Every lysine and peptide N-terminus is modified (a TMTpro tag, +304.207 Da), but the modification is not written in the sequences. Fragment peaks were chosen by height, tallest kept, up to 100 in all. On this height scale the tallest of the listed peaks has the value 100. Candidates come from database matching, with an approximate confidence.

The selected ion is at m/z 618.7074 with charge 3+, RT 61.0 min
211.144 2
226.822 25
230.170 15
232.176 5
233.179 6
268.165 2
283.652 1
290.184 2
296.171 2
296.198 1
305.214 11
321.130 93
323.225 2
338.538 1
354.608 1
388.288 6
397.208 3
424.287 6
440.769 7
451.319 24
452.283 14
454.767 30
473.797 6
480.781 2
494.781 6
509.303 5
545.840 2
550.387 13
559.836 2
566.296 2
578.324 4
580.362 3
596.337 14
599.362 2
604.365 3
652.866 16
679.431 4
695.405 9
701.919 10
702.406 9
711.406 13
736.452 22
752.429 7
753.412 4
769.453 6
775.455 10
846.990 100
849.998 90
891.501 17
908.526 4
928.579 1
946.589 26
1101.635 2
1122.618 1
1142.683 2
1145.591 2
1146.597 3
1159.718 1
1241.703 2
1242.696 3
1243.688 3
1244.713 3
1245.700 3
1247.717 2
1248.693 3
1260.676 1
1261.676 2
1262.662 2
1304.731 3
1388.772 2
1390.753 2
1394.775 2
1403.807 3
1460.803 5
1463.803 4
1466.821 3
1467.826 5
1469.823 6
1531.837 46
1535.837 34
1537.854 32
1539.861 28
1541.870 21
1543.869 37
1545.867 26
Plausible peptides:
  FGSVGRPIGEVK | 99%
Mods: only the fixed ones
Formula: C72[13C]14H142N18[15N]4O22
Precursor mass error: -0.9 ppm
Matched intensity: 29%
Protein: Long-chain fatty-acid-CoA ligase (Bd3149, Q6MIK6)
Position in protein: 390-401
Neutral mass: 1853.100 Da
Residues the ladder does not order: P7-I8
Identified fragments: internal PIG (268.165); tag ion (305.214); internal PIGE (397.208); a1 (424.287); y1 (451.319); b1 (452.283); b6++ (454.767); y6++ (473.797); b7-NH3++ (494.781); b2 (509.303); y2 (550.387); b8++ (559.836); b3-H2O (578.324); y8++ (580.362); b3 (596.337); b10++ (652.866); y3 (679.431); b4 (695.405); y11++ (701.919); b11++ (702.406); y4 (736.452); b5 (752.429); b6-NH3 (891.501); b6 (908.526); y6-H2O (928.579); y6 (946.589); b8-NH3 (1101.635); y8-NH3 (1142.683); y8 (1159.718); b10 (1304.731); b11 (1403.807)

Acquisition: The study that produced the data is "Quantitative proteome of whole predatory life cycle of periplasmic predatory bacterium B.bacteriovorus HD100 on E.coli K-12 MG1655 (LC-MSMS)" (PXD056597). The sample was obtained from Bdellovibrio bacteriovorus HD100. Sample conditions: strain: HD100 and K-12 MG1655; material: cell pellet; genotype: wild type; medium: Ca/HEPES buffer. Proteins were cut into peptides with trypsin. Tandem mass spectra were obtained on Orbitrap Fusion Lumos.